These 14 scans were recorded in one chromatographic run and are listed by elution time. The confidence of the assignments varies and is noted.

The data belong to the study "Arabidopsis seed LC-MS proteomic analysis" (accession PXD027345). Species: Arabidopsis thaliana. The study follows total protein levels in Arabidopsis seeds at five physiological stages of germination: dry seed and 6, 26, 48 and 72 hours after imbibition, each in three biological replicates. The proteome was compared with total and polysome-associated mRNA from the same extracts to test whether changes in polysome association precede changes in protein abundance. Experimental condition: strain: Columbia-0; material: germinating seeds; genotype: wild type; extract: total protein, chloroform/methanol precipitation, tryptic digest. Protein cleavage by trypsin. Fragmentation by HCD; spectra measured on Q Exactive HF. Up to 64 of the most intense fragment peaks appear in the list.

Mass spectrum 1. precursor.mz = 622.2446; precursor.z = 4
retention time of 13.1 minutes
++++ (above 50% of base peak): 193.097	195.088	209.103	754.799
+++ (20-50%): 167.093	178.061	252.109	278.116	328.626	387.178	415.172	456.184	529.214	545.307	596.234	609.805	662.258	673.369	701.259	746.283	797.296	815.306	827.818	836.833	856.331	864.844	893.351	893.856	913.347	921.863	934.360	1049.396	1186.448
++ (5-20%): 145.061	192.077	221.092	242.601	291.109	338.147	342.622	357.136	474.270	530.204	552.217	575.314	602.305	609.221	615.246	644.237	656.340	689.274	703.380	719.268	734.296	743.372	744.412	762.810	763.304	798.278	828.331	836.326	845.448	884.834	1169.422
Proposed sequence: GHGYNN(deam)GGGYANHHDSNNYHGEN
Posterior probability: 90%
Also possible: GHGYN(deam)NGGGYANHHDSNNYHGEN (prob. 10%)
These differ only in where the modification sits.
Peak labels (first sequence): a2+ at 167.093, int. GY-CO at 193.097, b2+ at 195.088, int. GY at 221.092, b3+ at 252.109, b7-NH3++ at 342.622, a4+ at 387.178, b4+ at 415.172, y4+ at 456.184, b5+ at 529.214, b6+ at 644.237, y11++ at 662.258, b7+ at 701.259, y12++ at 719.268, y13-NH3++ at 746.283, y13++ at 754.799, b9-H2O+ at 797.296, b9-NH3+ at 798.278, b9+ at 815.306, y14-NH3++ at 827.818, y14++ at 836.326, y14++ iso1 at 836.833, y15-NH3++ at 856.331, y15++ at 864.844, y16-NH3++ at 884.834, y16++ at 893.351, y16++ iso1 at 893.856, y17-NH3++ at 913.347, y17++ at 921.863, y8+ at 934.360, b11+ at 1049.396, y10-NH3+ at 1169.422, y10+ at 1186.448

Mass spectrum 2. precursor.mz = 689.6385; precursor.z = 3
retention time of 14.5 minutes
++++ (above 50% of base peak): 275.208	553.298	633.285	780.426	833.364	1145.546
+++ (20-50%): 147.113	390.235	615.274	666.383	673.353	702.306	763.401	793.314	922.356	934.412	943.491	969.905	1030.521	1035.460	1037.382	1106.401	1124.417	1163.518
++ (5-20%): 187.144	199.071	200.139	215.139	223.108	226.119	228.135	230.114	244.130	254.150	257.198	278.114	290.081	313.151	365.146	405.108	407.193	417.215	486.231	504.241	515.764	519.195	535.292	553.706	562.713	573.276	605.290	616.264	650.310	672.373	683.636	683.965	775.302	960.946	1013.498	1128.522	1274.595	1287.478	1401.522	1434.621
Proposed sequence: KNTC(cam)GEC(cam)GERAVSNEAER
Posterior probability: 30%
Also possible: anything else (prob. 70%)
Peak labels: b2-NH3+ at 226.119, y4-H2O+ at 486.231, y4+ at 504.241, p-H2O+++ at 683.636, p-NH3+++ at 683.965, y17++ at 969.905, y9-H2O+ at 1013.498

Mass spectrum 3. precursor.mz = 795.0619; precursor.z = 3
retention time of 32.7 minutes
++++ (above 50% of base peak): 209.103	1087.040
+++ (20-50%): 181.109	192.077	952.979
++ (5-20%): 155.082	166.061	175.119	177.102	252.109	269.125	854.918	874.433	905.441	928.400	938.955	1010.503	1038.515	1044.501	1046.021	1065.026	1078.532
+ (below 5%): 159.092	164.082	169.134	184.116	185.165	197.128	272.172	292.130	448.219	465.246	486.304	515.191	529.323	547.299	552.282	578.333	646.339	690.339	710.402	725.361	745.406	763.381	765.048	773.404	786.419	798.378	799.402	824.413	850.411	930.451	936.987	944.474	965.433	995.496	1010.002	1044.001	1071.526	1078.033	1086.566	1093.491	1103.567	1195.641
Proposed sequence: AHPGNPVISEFEWTTGETPRR with an M+2 precursor
Posterior probability: 99%
Peak labels: int. PG at 155.082, imm W at 159.092, int. PV-CO at 169.134, y1+ at 175.119, a2+ at 181.109, int. PV at 197.128, b2+ at 209.103, int. PGN at 269.125, int. PGNPV at 465.246, y4+ at 529.323, y9++ at 552.282, int. PGNPVI at 578.333, y11++ at 690.339, b8+ at 786.419, y13++ at 798.378, y7-NH3+ at 799.402, y14++ at 854.918, y16-NH3++ at 944.474, y16++ at 952.979, y17++ at 1010.002, y17++ iso1 at 1010.503, y18++ at 1038.515, y19-H2O++ at 1078.033, y19-NH3++ at 1078.532, y19++ at 1087.040, y9+ at 1103.567

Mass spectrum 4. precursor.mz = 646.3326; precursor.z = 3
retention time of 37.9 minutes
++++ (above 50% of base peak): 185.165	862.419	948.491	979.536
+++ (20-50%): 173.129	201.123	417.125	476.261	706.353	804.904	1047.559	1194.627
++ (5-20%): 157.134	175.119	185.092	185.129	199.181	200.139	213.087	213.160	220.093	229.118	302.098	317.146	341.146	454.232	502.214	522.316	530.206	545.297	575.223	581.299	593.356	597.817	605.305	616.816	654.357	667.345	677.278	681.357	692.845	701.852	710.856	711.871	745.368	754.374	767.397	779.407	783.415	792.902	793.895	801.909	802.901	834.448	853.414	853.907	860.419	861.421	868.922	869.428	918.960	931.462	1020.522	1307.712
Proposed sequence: VIDGEDLFVNKTEGPFR with an M+1 precursor
Posterior probability: 99%
Peak labels: y1+ at 175.119, a2+ at 185.165, int. ID-CO at 201.123, b2+ at 213.160, int. ID at 229.118, int. DGE at 302.098, int. DGED at 417.125, y4+ at 476.261, y10++ at 597.817, y5+ at 605.305, y11++ at 654.357, y6+ at 706.353, y12++ at 711.871, y14++ at 804.904, y7+ at 834.448, y15-H2O++ at 853.414, y15-NH3++ at 853.907, y15++ at 862.419, y16++ at 918.960, y8-NH3+ at 931.462, y8+ at 948.491, y9+ at 1047.559, y10+ at 1194.627, y11+ at 1307.712

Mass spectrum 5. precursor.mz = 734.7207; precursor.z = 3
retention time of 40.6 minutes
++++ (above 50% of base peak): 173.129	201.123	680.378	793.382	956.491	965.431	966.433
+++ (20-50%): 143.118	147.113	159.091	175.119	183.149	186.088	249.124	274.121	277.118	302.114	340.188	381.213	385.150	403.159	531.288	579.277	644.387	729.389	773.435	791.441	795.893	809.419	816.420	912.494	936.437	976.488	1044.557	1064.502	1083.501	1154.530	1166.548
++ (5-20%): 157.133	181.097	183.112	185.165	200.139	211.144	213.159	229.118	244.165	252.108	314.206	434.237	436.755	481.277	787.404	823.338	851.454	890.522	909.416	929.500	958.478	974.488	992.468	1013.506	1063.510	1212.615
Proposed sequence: GAVIKGWDEGVIGM(ox)QIGEVAR with an M+1 precursor
Posterior probability: 75%
Also possible: anything else (prob. 25%)
Peak labels: imm W at 159.091, y1+ at 175.119, a3+ at 200.139, y5+ at 531.288, y9-CH4SO+ at 912.494, b9+ at 956.491, y9-H2O+ at 958.478, y9+ at 976.488, b10+ at 1013.506

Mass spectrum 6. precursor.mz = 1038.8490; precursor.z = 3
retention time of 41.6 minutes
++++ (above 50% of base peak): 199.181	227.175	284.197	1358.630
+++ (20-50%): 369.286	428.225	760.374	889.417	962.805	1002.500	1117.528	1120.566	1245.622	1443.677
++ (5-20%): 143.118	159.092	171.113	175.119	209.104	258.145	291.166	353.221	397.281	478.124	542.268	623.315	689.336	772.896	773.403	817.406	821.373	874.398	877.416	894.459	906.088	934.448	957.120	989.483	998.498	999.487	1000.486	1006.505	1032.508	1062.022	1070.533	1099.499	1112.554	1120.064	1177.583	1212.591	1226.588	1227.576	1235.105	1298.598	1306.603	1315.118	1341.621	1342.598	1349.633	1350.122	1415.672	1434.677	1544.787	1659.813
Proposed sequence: LLGLSC(cam)DDVQSHKDWIKDIEAFNHGSK with an M+2 precursor
Posterior probability: 99%
Peak labels: int. LG-CO at 143.118, imm W at 159.092, int. LG at 171.113, a2+ at 199.181, b2+ at 227.175, int. GLS at 258.145, b3+ at 284.197, y3+ at 291.166, a4+ at 369.286, b4+ at 397.281, y4+ at 428.225, int. SC(cam)DD at 478.124, y5+ at 542.268, y11++ at 623.315, y6+ at 689.336, y7+ at 760.374, y13++ at 772.896, y13++ iso1 at 773.403, b8+ at 874.398, y8+ at 889.417, y15++ at 894.459, b16++ at 934.448, b17++ at 998.498, y26+++ at 1000.486, y9+ at 1002.500, y17++ at 1006.505, p-NH3+++ at 1032.508, y18-NH3++ at 1062.022, y18++ at 1070.533, b19++ at 1112.554, y10+ at 1117.528, y19++ at 1120.064, y19++ iso1 at 1120.566, y20++ at 1177.583, b21++ at 1212.591, y21-NH3++ at 1226.588, y21++ at 1235.105, y11+ at 1245.622, y22-NH3++ at 1306.603, y22++ at 1315.118, y23-NH3++ at 1350.122, y23++ at 1358.630, y25-H2O++ at 1434.677, y25++ at 1443.677, y13+ at 1544.787, y14+ at 1659.813

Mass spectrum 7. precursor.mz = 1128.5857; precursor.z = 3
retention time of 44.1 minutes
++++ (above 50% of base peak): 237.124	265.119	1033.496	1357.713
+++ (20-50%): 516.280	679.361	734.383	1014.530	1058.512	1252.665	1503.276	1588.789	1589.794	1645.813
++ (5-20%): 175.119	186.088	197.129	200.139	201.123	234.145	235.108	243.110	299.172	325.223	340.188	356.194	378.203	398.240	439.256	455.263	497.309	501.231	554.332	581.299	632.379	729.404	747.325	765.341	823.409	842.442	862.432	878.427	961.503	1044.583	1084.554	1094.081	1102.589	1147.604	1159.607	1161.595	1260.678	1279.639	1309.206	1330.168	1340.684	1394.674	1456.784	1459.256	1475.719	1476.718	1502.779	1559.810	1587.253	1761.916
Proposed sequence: TYISGDQLSVDDVKVYAAVPVKPSDAFPNASK with an M+2 precursor
Posterior probability: 99%
Peak labels: int. NA at 186.088, int. VP at 197.129, int. IS at 201.123, y2+ at 234.145, int. YA at 235.108, a2+ at 237.124, b2+ at 265.119, int. PVK at 325.223, b3+ at 378.203, y5+ at 516.280, y11++ at 581.299, y13++ at 679.361, y7+ at 734.383, b7-H2O+ at 747.325, b7+ at 765.341, b8+ at 878.427, y10+ at 1033.496, y20++ at 1044.583, y22++ at 1159.607, y11+ at 1161.595, y24++ at 1252.665, y25++ at 1309.206, y13-NH3+ at 1340.684, y13+ at 1357.713, y14+ at 1456.784, y28++ at 1459.256, y29++ at 1502.779, y29++ iso1 at 1503.276, y17+ at 1761.916

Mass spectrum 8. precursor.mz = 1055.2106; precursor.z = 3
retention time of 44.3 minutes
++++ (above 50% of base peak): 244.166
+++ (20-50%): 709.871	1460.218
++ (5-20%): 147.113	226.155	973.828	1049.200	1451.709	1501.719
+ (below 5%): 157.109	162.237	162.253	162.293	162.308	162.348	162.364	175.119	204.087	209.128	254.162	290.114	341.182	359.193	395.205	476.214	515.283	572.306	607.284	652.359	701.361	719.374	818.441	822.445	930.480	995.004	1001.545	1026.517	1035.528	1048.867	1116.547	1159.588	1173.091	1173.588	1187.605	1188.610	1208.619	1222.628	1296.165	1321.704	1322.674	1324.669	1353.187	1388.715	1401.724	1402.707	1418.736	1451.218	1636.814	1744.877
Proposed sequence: RPVFSFWLNRDPKSEEGGEIVFGGVDPK with an M+1 precursor
Posterior probability: 99%
Peak labels: y1+ at 147.113, y2-H2O+ at 226.155, y2+ at 244.166, b2+ at 254.162, y3-H2O+ at 341.182, y3+ at 359.193, y5+ at 515.283, y6+ at 572.306, b10++ at 652.359, y7-H2O+ at 701.361, b11++ at 709.871, y7+ at 719.374, y8+ at 818.441, b13++ at 822.445, b15++ at 930.480, b16++ at 995.004, p-H2O+++ at 1048.867, p-NH3+++ at 1049.200, b19++ at 1116.547, b20++ at 1173.091, b20++ iso1 at 1173.588, b21++ at 1222.628, b22++ at 1296.165, b23++ at 1324.669, b24++ at 1353.187, b25++ at 1402.707, b11+ at 1418.736, b26-H2O++ at 1451.218, b26-NH3++ at 1451.709, b26++ at 1460.218, y15-H2O+ at 1501.719, y17+ at 1744.877

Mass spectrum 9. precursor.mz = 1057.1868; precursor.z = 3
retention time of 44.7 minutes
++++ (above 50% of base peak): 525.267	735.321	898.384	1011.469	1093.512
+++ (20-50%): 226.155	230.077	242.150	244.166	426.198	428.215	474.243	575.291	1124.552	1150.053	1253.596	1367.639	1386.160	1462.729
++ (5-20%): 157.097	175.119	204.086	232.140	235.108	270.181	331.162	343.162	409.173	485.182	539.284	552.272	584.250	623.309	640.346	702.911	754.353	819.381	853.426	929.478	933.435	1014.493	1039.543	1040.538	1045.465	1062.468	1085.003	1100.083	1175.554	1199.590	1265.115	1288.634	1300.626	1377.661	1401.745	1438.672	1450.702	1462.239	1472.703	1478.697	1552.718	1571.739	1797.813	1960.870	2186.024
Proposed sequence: GVLQGNAMVLPKYNMNANEILYC(cam)TGGQGR with an M+1 precursor
Posterior probability: 98%
Peak labels: b2+ at 157.097, y1+ at 175.119, int. PK at 226.155, y2+ at 232.140, int. LQ at 242.150, b3+ at 270.181, int. ANEI at 428.215, y5+ at 474.243, y6+ at 575.291, b7-NH3+ at 623.309, b7+ at 640.346, y7+ at 735.321, b8-NH3+ at 754.353, b9-NH3+ at 853.426, y8+ at 898.384, y9+ at 1011.469, b19-NH3++ at 1014.493, y19-NH3++ at 1085.003, y19++ at 1093.512, y10+ at 1124.552, y20++ at 1150.053, y21++ at 1199.590, y11+ at 1253.596, y22++ at 1265.115, b23-H2O++ at 1288.634, y23++ at 1300.626, y12+ at 1367.639, y25++ at 1386.160, y13+ at 1438.672, y14+ at 1552.718, y16+ at 1797.813, y17+ at 1960.870, y19+ at 2186.024

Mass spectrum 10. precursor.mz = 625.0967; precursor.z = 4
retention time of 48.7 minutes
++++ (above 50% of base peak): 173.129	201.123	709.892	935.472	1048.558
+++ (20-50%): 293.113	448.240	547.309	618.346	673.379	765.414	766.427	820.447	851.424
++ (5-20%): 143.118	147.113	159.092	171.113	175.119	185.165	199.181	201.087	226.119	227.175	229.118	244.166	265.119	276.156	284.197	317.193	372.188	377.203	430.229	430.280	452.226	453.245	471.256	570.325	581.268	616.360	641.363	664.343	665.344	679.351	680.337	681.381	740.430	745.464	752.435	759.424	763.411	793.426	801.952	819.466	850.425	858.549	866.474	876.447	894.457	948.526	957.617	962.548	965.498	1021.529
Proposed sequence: AGDKVVAVLSHLGGGGLAEFAVATEK with an M+1 precursor
Posterior probability: 99%
Peak labels: y1+ at 147.113, y2+ at 276.156, int. AVL at 284.197, b4+ at 372.188, y3+ at 377.203, y4-H2O+ at 430.229, y4+ at 448.240, b5-H2O+ at 453.245, b5+ at 471.256, y5+ at 547.309, b6+ at 570.325, y6+ at 618.346, b7+ at 641.363, b15++ at 681.381, b16++ at 709.892, b8+ at 740.430, y7+ at 765.414, b17++ at 766.427, b18++ at 801.952, b19++ at 866.474, y8-H2O+ at 876.447, y8+ at 894.457, y9+ at 965.498

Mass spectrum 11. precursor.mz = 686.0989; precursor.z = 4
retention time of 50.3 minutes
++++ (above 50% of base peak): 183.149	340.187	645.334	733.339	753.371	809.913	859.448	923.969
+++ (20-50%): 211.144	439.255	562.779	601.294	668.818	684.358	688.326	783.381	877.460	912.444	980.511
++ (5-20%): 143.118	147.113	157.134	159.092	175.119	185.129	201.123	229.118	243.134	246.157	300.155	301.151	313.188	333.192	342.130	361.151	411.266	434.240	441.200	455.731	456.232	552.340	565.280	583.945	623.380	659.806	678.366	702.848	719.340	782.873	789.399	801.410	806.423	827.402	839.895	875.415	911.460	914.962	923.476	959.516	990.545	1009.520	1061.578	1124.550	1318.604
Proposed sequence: GGIRYHPEVDPDEVNALAQLMTWK with an M+2 precursor
Posterior probability: 99%
Peak labels: y1+ at 147.113, imm W at 159.092, int. LAQ at 313.188, y2+ at 333.192, int. PDE at 342.130, y3+ at 434.240, int. PEVD at 441.200, b8++ at 455.731, b8++ iso1 at 456.232, b10++ at 562.779, y4+ at 565.280, b16+++ at 583.945, b12++ at 668.818, y5+ at 678.366, b6+ at 684.358, b13++ at 733.339, b14++ at 782.873, b14++ iso1 at 783.381, y6-NH3+ at 789.399, y6+ at 806.423, b15++ at 839.895, y7-H2O+ at 859.448, b16++ at 875.415, y7+ at 877.460, y8+ at 990.545, b9+ at 1009.520, y9+ at 1061.578, b10+ at 1124.550

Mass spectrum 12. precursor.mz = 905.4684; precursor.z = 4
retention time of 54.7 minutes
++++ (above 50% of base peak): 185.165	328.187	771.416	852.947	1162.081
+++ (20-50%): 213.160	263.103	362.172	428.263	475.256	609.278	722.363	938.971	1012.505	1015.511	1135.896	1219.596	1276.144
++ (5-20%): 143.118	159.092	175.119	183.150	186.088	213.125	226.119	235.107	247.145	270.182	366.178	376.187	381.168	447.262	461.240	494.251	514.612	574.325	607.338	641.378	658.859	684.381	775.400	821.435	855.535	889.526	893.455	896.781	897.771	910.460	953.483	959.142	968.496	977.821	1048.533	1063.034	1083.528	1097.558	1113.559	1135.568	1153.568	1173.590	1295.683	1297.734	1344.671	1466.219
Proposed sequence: VLDFVIGWHLDPTTFGDYPQSMKDAVGSRLPR with an M+1 precursor
Posterior probability: 99%
Peak labels: imm W at 159.092, y1+ at 175.119, a2+ at 185.165, b2+ at 213.160, int. PQ at 226.119, int. DF-CO at 235.107, int. FV at 247.145, int. DF at 263.103, int. VIG at 270.182, b3+ at 328.187, int. DFV at 362.172, int. HLD at 366.178, int. LDF at 376.187, int. GWH at 381.168, y8++ at 428.263, a4+ at 447.262, b4+ at 475.256, int. IGWH at 494.251, y14+++ at 514.612, b5+ at 574.325, y12++ at 658.859, y14++ at 771.416, y15++ at 852.947, y24+++ at 896.781, y16++ at 910.460, y17++ at 938.971, y26+++ at 977.821, y18++ at 1012.505, y27+++ at 1015.511, y28+++ at 1048.533, y19++ at 1063.034, y29+++ at 1097.558, y20++ at 1113.559, y30+++ at 1135.896, y21-NH3++ at 1153.568, y21++ at 1162.081, y31+++ at 1173.590, y22++ at 1219.596, y23++ at 1276.144, b11+ at 1295.683, y24++ at 1344.671, y26++ at 1466.219

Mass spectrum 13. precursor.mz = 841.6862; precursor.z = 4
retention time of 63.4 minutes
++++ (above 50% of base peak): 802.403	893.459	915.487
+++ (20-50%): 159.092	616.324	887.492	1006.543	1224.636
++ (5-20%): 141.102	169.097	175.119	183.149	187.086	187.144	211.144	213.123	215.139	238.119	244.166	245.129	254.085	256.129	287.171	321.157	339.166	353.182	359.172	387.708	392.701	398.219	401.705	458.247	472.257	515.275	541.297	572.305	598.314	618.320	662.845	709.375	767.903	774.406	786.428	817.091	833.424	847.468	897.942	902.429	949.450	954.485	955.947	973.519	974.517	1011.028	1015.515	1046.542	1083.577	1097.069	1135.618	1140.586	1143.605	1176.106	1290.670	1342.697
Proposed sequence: RVMQTWLPASTALLEMMIFHLPSPHTAQR with an M+1 precursor
Posterior probability: 99%
Taxon: Arabidopsis thaliana
Peak labels: int. PA-CO at 141.102, imm W at 159.092, int. PA at 169.097, y1+ at 175.119, int. LP-CO at 183.149, int. LP at 211.144, int. PAS-H2O at 238.119, int. PAS at 256.129, int. VMQ at 359.172, b6-H2O++ at 392.701, int. IFH at 398.219, b6++ at 401.705, b7++ at 458.247, b4+ at 515.275, int. PASTAL at 541.297, y10++ at 572.305, b5-H2O+ at 598.314, b5+ at 616.324, b12-H2O++ at 662.845, y6+ at 709.375, y13++ at 767.903, a6+ at 774.406, b6+ at 802.403, y14++ at 833.424, a7+ at 887.492, y8+ at 893.459, y15++ at 897.942, b7+ at 915.487, y16++ at 954.485, y9+ at 1006.543, y17++ at 1011.028, y18++ at 1046.542, b9+ at 1083.577, y19++ at 1097.069, y20++ at 1140.586, y10+ at 1143.605, y21++ at 1176.106, y22++ at 1224.636, y11+ at 1290.670, b12+ at 1342.697

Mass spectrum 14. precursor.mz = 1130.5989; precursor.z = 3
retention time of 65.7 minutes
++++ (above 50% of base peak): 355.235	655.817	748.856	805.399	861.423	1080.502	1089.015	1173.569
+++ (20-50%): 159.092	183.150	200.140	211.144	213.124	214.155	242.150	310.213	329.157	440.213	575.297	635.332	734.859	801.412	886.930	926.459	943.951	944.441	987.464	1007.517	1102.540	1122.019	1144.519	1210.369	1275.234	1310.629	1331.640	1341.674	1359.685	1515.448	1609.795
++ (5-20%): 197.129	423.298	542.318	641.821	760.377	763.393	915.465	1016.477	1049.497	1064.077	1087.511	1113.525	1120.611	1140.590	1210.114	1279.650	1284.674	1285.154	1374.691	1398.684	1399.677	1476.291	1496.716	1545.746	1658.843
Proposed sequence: QLLLTTPGLGDYISGSILFEETLYQSTKDGK with an M+2 precursor
Posterior probability: 90%
Peak labels: a2+ at 214.155, b2+ at 242.150, b3+ at 355.235, y6+ at 635.332, y7+ at 763.393, y8+ at 926.459, y10+ at 1140.590, y25++ at 1359.685, y12+ at 1398.684, y12+ iso1 at 1399.677, y13+ at 1545.746, y14+ at 1658.843